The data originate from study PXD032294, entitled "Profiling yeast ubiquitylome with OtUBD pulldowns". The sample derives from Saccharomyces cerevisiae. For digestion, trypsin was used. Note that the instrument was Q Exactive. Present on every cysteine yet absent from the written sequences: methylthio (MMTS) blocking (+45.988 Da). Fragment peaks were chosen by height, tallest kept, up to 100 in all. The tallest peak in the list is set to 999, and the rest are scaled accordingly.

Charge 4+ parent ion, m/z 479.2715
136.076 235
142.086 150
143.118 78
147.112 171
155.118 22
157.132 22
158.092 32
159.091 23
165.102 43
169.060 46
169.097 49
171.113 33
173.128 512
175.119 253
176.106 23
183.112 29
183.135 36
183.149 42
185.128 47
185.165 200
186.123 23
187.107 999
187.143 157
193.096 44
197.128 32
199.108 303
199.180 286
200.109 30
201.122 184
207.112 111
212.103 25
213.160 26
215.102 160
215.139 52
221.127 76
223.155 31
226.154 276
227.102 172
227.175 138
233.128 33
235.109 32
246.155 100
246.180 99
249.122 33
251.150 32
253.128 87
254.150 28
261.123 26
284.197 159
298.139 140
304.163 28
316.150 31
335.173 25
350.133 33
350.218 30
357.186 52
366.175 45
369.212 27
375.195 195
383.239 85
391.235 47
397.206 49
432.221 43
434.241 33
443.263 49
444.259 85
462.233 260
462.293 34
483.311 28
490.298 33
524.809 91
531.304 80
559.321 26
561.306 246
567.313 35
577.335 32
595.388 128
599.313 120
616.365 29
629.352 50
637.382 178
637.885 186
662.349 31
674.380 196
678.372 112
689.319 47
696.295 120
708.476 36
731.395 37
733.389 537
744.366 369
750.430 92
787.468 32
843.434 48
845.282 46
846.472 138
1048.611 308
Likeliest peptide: DVTVPEPKPNEILVHVK
Posterior probability: 99%
Modifications: none | Molecular formula: C87H144N22O26 | Monoisotopic mass: 1913.0622 Da | Error: -2.8 ppm | Intensity explained: 27% | Bond coverage: 10 of 16 | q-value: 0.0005 | Species: Saccharomyces cerevisiae | Precursor neutral mass: 1913.057 Da | Stretches of unproven order: D1-V2, P5-E6, P7-K8, P9-E11, L13-V14
Peak identities:
y1	147.112
a2	187.107
b2	215.102
y2	246.180
b3-H2O	298.139
b3	316.150
internal LVH	350.218
y3	383.239
b4-H2O	397.206
y9++	524.809
internal PNEIL	567.313
y5	595.388
y11++	637.382
y11++ 13C	637.885
y6	708.476
y13++	750.430
y9	1048.611